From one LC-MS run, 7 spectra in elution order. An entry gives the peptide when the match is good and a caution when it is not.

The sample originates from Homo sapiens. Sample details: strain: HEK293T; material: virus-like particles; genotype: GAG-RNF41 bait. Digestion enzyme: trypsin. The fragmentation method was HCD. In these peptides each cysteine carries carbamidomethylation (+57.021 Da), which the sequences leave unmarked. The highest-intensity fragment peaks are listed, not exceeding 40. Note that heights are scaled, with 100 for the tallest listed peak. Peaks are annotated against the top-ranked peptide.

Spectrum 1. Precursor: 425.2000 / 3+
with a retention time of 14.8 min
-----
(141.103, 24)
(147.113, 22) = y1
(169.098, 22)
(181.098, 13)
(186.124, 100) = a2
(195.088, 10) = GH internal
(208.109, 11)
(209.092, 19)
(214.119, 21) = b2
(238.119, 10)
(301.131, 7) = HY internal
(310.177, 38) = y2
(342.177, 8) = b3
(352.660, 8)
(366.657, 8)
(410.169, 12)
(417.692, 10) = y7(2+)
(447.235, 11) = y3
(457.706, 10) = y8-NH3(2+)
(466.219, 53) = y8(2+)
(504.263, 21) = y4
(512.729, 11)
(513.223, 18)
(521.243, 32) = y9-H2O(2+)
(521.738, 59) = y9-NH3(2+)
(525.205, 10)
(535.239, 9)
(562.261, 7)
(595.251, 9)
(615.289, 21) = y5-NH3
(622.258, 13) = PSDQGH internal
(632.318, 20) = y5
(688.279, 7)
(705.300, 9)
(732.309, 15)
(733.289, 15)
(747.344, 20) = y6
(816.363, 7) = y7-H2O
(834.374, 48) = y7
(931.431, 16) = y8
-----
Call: NVQPSDQGHYK with an M+1 precursor
ID confidence: weak
Not ruled out: NVQ[Deamidated]PSDQGHYK, very weak
Organism: Homo sapiens; Neutral mass: 1272.578 Da (M+1 peak)

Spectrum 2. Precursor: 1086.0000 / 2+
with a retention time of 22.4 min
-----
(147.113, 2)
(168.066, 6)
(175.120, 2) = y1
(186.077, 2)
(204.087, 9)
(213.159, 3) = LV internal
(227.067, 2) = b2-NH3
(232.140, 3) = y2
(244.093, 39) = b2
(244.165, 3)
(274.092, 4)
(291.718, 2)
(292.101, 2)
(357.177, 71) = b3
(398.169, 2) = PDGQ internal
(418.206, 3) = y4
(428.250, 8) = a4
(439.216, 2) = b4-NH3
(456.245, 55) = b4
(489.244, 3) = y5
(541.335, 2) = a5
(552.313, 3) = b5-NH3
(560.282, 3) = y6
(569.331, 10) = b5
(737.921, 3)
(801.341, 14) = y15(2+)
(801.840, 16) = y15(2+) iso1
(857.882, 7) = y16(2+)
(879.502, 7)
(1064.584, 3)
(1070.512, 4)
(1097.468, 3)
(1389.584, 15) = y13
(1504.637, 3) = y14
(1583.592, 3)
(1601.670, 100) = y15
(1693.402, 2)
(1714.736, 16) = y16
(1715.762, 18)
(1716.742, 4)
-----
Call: DQLVIPDGQEEEQEAAGEGR with an M+1 precursor
ID confidence: strong
Calculated mass: 2168.9822 Da; Organism: Homo sapiens; Neutral mass: 2169.985 Da (M+1 peak)

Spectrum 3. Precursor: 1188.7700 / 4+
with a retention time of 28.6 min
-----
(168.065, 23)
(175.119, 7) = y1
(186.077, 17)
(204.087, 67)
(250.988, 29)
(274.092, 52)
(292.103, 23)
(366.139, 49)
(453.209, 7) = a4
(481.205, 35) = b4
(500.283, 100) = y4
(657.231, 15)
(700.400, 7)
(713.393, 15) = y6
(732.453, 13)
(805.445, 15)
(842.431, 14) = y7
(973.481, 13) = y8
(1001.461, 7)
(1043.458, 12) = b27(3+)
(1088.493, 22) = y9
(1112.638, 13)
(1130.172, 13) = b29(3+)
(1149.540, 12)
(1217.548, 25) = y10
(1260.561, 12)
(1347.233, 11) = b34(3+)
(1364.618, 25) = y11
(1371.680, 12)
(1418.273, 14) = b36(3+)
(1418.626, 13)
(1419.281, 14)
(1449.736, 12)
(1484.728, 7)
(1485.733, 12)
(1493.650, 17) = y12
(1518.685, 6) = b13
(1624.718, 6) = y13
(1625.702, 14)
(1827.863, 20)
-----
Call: DDLHPSFPEVSFFHSEEN[Deamidated]KAPESEELEMEFEDMENVPLDR
ID confidence: weak
Not ruled out: DDLHPSFPEVSFFHSEENKAPESEELEMEFEDMENVPLDR with an M+1 precursor, very weak
Organism: Homo sapiens; Neutral mass: 4751.051 Da

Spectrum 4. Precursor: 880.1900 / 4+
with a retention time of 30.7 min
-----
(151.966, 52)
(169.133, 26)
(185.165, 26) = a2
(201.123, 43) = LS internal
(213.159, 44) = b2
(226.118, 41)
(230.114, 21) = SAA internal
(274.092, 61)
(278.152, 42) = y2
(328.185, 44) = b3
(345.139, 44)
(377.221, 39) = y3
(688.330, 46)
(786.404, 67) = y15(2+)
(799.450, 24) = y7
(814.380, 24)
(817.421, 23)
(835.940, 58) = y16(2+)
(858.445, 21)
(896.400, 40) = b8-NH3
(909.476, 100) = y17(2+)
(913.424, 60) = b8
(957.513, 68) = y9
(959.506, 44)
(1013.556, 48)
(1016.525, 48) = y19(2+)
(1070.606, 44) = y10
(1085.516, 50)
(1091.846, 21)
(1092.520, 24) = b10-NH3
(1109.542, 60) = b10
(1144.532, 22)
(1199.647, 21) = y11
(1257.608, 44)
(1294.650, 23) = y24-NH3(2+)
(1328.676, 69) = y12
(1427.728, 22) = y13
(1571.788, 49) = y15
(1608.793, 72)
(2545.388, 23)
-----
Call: VLDINDNEPVFTQ[Deamidated]DVFVGSVEELSAAHTLVMK
ID confidence: weak
Not ruled out: VLDINDNEPVFTQDVFVGSVEELSAAHTLVMK with an M+1 precursor, weak
Organism: Homo sapiens; Neutral mass: 3516.731 Da

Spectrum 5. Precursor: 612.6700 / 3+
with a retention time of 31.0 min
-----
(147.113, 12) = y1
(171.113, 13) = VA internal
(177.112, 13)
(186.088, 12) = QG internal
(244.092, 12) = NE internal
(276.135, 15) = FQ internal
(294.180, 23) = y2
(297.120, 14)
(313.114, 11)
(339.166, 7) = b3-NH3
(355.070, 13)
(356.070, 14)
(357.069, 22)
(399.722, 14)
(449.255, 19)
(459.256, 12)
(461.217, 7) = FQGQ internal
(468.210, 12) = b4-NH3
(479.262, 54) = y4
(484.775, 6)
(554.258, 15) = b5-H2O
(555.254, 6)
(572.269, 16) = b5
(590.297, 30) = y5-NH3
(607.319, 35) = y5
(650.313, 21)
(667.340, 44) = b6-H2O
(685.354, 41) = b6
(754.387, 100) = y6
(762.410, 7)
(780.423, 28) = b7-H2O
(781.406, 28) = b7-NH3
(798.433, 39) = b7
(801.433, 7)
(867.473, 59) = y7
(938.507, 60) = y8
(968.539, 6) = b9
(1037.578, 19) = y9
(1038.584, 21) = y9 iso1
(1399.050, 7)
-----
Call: QLNESIIVALFQGQFK with an M+1 precursor
ID confidence: strong
Calculated mass: 1833.9989 Da; Organism: Homo sapiens; Neutral mass: 1834.988 Da (M+1 peak)

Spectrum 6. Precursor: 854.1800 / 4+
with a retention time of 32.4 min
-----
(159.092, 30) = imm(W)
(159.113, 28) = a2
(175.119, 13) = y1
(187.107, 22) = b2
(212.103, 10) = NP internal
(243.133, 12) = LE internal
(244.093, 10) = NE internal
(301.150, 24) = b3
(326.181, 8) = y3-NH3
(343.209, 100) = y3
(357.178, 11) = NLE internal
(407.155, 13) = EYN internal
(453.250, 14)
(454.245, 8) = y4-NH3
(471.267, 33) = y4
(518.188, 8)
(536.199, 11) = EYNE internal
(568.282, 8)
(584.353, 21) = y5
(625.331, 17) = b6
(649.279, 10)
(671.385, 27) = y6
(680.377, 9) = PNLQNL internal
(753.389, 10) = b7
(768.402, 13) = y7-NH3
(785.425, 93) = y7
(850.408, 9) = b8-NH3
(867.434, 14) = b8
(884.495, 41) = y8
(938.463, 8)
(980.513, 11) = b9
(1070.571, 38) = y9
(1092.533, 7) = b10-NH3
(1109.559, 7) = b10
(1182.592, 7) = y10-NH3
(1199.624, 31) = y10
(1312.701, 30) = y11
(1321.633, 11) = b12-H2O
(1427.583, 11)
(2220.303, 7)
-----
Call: SVNPNLQNLEETIEYNEILEWVNSLQPAR with an M+1 precursor
ID confidence: moderate
Not ruled out: SVNPNLQNLEETIEYN[Deamidated]EILEWVNSLQPAR, very weak
Organism: Homo sapiens; Neutral mass: 3412.691 Da (M+1 peak)

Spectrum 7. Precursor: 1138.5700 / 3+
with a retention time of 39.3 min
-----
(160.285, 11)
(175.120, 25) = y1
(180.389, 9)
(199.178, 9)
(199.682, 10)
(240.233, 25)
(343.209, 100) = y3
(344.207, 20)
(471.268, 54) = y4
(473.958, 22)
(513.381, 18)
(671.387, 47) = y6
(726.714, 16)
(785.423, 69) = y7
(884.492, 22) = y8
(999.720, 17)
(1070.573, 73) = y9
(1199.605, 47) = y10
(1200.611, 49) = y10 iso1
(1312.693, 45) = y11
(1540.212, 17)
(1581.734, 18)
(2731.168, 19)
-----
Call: SVNPNLQNLEETIEYNEILEWVNSLQPAR with an M+1 precursor
ID confidence: very weak
Not ruled out: SVNPNLQNLEETIEYN[Deamidated]EILEWVNSLQPAR, very weak; SVNPNLQN[Deamidated]LEETIEYNEILEWVNSLQPAR, very weak; SVN[Deamidated]PNLQNLEETIEYNEILEWVNSLQPAR, very weak
Neutral mass: 3412.688 Da (M+1 peak)